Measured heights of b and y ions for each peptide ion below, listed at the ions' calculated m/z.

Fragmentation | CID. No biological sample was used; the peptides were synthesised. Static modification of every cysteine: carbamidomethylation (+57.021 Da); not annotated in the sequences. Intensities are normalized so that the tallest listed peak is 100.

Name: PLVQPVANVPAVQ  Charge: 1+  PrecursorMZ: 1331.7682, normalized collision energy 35
[414.235:3] <y4>
[438.271:4] <b4>
[535.324:1] <b5>
[634.392:6] <b6>
[705.429:12] <b7>
[819.472:10] <b8>
[894.504:14] <y9>
[918.541:100] <b9>
[1015.594:2] <b10>
[1022.563:4] <y10>
[1086.631:7] <b11>
[1185.699:59] <b12>

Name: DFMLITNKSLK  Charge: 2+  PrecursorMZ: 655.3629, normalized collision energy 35
[260.197:3] <y2>
[263.103:29] <b2>
[345.711:1] <y6 2+>
[347.229:11] <y3>
[394.143:51] <b3>
[402.253:5] <y7 2+>
[458.795:19] <y8 2+>
[475.324:6] <y4>
[482.252:1] <b8 2+>
[507.227:38] <b4>
[524.315:44] <y9 2+>
[525.768:3] <b9 2+>
[582.310:9] <b10 2+>
[589.367:21] <y5>
[597.849:64] <y10 2+>
[620.311:14] <b5>
[690.414:91] <y6>
[721.359:4] <b6>
[803.499:100] <y7>
[835.402:2] <b7>
[916.583:53] <y8>
[963.497:3] <b8>
[1047.623:17] <y9>
[1050.529:29] <b9>
[1163.613:26] <b10>

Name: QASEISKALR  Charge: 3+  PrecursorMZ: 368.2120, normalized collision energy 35
[175.119:6] <y1>
[288.203:25] <y2>
[359.240:33] <y3>
[408.751:14] <y7 2+>
[452.267:100] <y8 2+>
[464.759:2] <b9 2+>
[487.335:12] <y4>
[574.367:8] <y5>

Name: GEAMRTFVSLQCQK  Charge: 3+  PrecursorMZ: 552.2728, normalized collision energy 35
[187.071:11] <b2>
[258.108:11] <b3>
[273.129:2] <b5 2+>
[275.171:2] <y2>
[282.134:2] <y4 2+>
[338.676:8] <y5 2+>
[382.192:32] <y6 2+>
[389.149:3] <b4>
[397.187:22] <b7 2+>
[431.726:17] <y7 2+>
[435.202:25] <y3>
[446.721:69] <b8 2+>
[490.237:23] <b9 2+>
[505.260:3] <y8 2+>
[545.250:11] <b5>
[546.779:2] <b10 2+>
[563.261:52] <y4>
[610.808:25] <b11 2+>
[633.835:8] <y10 2+>
[646.298:5] <b6>
[676.345:22] <y5>
[690.824:6] <b12 2+>
[699.355:15] <y11 2+>
[734.874:100] <y12 2+>
[754.853:20] <b13 2+>
[763.377:74] <y6>
[793.366:17] <b7>
[862.445:15] <y7>
[892.435:25] <b8>
[979.467:6] <b9>

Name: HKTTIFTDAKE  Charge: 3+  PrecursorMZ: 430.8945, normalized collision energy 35
[148.060:25] <y1>
[234.632:1] <b4 2+>
[266.161:6] <b2>
[276.155:6] <y2>
[282.137:51] <y5 2+>
[291.174:16] <b5 2+>
[347.193:75] <y3>
[355.671:94] <y6 2+>
[364.708:17] <b6 2+>
[367.209:6] <b3>
[412.213:6] <y7 2+>
[415.232:15] <b7 2+>
[462.219:42] <y4>
[468.257:4] <b4>
[472.745:94] <b8 2+>
[508.264:18] <b9 2+>
[563.267:100] <y5>
[572.311:44] <b10 2+>
[577.309:6] <y10 2+>
[581.341:36] <b5>
[710.336:46] <y6>
[728.409:7] <b6>
[944.484:1] <b8>
[1015.521:7] <b9>

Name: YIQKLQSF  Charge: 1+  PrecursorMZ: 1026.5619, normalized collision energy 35
[405.213:20] <b3>
[494.261:2] <y4>
[533.308:37] <b4>
[622.356:24] <y5>
[646.392:100] <b5>
[750.414:14] <y6>
[774.451:88] <b6>
[861.483:73] <b7>
[863.499:6] <y7>

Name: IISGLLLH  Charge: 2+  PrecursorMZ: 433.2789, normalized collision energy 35
[227.175:33] <b2>
[269.161:1] <y2>
[314.207:4] <b3>
[382.245:3] <y3>
[484.313:3] <b5>
[495.329:1] <y4>
[552.350:4] <y5>
[597.397:1] <b6>
[639.382:100] <y6>
[752.466:2] <y7>

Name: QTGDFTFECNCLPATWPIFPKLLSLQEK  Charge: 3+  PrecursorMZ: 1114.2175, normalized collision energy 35
[528.327:5] <y9 2+>
[549.230:1] <b5>
[601.861:14] <y10 2+>
[604.330:5] <y5>
[650.278:1] <b6>
[706.929:64] <y12 2+>
[717.414:5] <y6>
[797.346:2] <b7>
[799.969:22] <y13 2+>
[830.498:3] <y7>
[850.493:9] <y14 2+>
[926.389:10] <b8>
[934.538:100] <y16 2+>
[958.593:2] <y8>
[991.080:22] <y17 2+>
[1055.646:17] <y9>
[1071.095:19] <y18 2+>
[1086.420:4] <b9>
[1128.116:6] <y19 2+>
[1200.463:9] <b10>
[1202.714:9] <y10>
[1208.132:41] <y20 2+>
[1256.077:2] <b21 2+>
[1272.653:51] <y21 2+>
[1312.619:1] <b22 2+>
[1315.798:4] <y11>
[1346.187:49] <y22 2+>
[1360.493:2] <b11>
[1369.161:1] <b23 2+>
[1396.711:27] <y23 2+>
[1412.851:25] <y12>
[1470.245:3] <y24 2+>
[1473.577:6] <b12>
[1527.759:2] <y25 2+>
[1556.270:14] <y26 2+>
[1597.770:3] <b27 2+>
[1598.930:4] <y13>
[1699.978:2] <y14>
[1742.715:2] <b15>
[1868.068:3] <y16>
[1928.794:3] <b16>